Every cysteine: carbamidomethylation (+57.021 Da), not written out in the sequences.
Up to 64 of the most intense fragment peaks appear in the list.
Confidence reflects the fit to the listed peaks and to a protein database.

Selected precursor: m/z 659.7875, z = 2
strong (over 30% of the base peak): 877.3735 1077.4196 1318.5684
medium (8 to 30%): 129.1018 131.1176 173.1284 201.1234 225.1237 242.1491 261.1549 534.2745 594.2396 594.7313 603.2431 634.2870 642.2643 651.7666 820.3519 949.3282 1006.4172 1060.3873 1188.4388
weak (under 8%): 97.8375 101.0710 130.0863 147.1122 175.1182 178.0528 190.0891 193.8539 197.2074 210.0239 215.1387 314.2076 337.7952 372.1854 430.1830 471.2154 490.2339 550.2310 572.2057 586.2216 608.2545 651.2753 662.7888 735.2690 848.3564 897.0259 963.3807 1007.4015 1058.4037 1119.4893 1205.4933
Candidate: IQNDIYCENK and a sodium ion in place of a proton (+21.982 Da), position not fixed by the fragments
Certainty: 0.90
Other candidates: n/a
Protein's organism: Flavobacterium johnsoniae
Measured neutral mass: 1317.560 Da
Fragment ions:
imm. Q	101.0710
y1-H2O	129.1018
y1-NH3	130.0863
y1	147.1122
b2-NH3	225.1237
b2	242.1491
y2	261.1549
b4	471.2154
y4	572.2057
y9-H2O^2+	594.2396
y9-NH3^2+	594.7313
y9^2+	603.2431
precursor-NH3^2+	651.2753
y5	735.2690
y6	848.3564
y7	963.3807
b8	1058.4037
y8-NH3	1060.3873
y8	1077.4196
y9-NH3	1188.4388
y9	1205.4933
precursor	1318.5684

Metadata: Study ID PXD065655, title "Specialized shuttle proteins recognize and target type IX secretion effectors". Sample species: Flavobacterium johnsoniae. Recorded for this sample: strain: CJ1827 (streptomycin-resistant derivative of ATCC 17061); material: cell lysate; medium: Casitone Yeast Extract (CYE); extract: anti-GFP co-immunoprecipitation after DSSO cross-linking. Protease used: trypsin. The instrument was Q Exactive Plus. Note that fragments of known charge are reported as if singly charged.